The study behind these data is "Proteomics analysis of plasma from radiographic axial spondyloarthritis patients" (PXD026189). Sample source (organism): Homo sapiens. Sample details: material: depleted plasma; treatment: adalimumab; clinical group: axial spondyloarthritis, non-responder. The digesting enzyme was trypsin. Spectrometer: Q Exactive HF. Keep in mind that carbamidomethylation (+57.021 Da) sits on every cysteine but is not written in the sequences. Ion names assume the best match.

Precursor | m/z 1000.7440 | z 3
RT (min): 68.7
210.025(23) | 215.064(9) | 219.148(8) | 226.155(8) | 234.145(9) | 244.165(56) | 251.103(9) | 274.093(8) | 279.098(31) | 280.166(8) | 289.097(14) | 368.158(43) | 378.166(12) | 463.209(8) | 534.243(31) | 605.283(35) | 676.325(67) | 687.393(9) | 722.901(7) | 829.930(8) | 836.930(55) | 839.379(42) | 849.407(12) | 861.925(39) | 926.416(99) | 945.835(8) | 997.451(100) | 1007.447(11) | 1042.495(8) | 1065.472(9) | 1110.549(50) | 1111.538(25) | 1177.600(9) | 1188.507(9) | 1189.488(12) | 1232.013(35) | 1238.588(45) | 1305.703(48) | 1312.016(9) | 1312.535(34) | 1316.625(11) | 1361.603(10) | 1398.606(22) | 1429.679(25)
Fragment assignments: a2 = 251.103, b2 = 279.098, internal CGA = 289.097, b3 = 378.166, y4 = 463.209, y5 = 534.243, y6 = 605.283, y7 = 676.325, y8 = 839.379, y9 = 926.416, b16++ = 945.835, y10 = 997.451, y19++ = 1007.447, y11 = 1110.549, y22++ = 1188.507, b21-H2O++ = 1189.488, y23++ = 1232.013, y13 = 1238.588, y24++ = 1312.016, y14 = 1398.606
Rank 1: YDVCSCSDGRECLCGALASYAAACAGR - high, 99%
Elemental formula: C118H186N38O44S5; Calculated mass: 2999.2089 Da; Precursor error: +0.4 ppm; Residues the ladder does not order: Y1-D2, C6-D8, G9-L13, G15-A16, C24-R27